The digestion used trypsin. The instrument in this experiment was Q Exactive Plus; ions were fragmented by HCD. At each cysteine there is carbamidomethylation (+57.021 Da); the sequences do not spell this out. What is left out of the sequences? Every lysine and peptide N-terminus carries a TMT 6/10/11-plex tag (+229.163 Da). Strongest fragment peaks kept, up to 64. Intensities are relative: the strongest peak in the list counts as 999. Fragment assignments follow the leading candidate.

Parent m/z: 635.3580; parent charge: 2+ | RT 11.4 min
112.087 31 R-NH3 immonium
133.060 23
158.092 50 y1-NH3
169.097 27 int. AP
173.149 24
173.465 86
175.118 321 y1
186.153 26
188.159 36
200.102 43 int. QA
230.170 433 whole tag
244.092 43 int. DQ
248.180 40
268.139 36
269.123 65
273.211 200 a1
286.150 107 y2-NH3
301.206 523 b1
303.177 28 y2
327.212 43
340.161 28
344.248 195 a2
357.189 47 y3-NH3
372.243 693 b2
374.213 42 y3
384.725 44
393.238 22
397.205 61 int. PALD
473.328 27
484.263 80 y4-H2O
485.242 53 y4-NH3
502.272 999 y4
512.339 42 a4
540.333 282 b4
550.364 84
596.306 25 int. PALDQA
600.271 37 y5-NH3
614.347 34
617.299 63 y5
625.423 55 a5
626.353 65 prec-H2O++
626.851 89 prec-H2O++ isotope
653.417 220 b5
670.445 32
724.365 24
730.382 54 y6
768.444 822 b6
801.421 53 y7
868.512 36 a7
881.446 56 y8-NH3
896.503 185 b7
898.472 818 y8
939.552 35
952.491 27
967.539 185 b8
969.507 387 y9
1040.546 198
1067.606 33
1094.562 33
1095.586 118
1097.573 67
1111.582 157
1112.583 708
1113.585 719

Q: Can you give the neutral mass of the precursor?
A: With 1.00728 as the proton mass, (m/z − 1.00728) × 2 = 1268.701 Da.

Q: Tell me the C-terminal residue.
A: The residue is arginine (R).

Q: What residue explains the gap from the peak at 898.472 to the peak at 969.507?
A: The gap equals 71.035 and corresponds to alanine (A), which has a residue mass of 71.037.

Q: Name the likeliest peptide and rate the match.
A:
1. AAPALDQAQR - 99%